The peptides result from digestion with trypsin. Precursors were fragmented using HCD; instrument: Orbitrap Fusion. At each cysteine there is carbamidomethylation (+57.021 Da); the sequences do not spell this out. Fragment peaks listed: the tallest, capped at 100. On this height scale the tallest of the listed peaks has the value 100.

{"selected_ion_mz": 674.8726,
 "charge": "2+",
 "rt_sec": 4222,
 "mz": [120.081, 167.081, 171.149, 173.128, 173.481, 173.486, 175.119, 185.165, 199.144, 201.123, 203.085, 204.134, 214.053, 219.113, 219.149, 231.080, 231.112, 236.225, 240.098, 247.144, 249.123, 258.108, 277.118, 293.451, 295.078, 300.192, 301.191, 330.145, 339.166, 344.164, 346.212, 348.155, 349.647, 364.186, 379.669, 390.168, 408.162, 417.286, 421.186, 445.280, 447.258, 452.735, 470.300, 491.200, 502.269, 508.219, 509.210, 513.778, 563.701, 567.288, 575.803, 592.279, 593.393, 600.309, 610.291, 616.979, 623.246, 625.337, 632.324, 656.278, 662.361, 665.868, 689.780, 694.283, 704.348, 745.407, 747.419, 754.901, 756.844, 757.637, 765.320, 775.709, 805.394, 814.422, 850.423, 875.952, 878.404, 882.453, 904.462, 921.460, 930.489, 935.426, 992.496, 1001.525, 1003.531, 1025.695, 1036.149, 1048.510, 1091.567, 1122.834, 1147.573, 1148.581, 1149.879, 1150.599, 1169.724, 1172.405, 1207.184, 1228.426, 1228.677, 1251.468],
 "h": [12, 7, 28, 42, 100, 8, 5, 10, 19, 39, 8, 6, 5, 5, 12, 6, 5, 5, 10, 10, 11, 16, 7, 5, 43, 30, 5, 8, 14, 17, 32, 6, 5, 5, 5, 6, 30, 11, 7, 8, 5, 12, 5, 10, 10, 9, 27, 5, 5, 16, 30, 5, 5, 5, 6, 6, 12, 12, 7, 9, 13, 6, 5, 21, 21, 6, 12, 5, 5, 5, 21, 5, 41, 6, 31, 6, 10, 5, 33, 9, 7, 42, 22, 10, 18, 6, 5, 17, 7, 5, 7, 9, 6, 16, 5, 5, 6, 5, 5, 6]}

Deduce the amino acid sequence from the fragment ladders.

Since the precursor at m/z 674.8726 has charge 2+, its neutral mass is 1347.731 Da.

Start at 19.018 (water plus a proton) and follow the y series from the C-terminus:
y1 175.119: +156.101 = R
y? 567.288: +392.169 = an open gap
y? 704.348: +137.060 = H
y? 805.394: +101.046 = T
y? 904.462: +99.068 = V
y? 1003.531: +99.069 = V
y? 1150.599: +147.068 = F
Going from the last y ion to the whole peptide (MH+): 198.14 = perhaps V + V

From a start of one proton (1.007), the b ions read from the N-terminal end:
b2 199.144: +198.137 = perhaps V + V
b3 346.212: +147.068 = F
b4 445.280: +99.068 = V

Partial sequence: <gap 198.137>FVVTH<gap 392.169>R.

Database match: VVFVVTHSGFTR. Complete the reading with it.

198.137 Da is VV, whose residues add up to 198.137.
392.169 Da is SGFT, whose residues add up to 392.170.
Total: 1347.730 Da calculated, 1347.731 Da from the precursor.

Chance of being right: 0.99
Interpreted peaks:
mz,ion
175.12,y1
567.29,y5
704.35,y6
805.39,y7
904.46,y8
452.74,y8++
1003.53,y9
502.27,y9++
1150.60,y10
575.80,y10++
625.34,y11++
199.14,b2
346.21,b3
445.28,b4
344.16,y6-NH3++
171.15,a2
417.29,a4
665.87,p-H2O++
300.19,internal-VVT
447.26,internal-FVVT
120.08,F immonium
Further peaks fit a co-eluting peptide: EQVAAGMGIYGPR, charge 2, m/z 674.84; its peaks: b2 258.11, y6 662.36, y8 850.42, y9 921.46, y10 992.50, y11 1091.57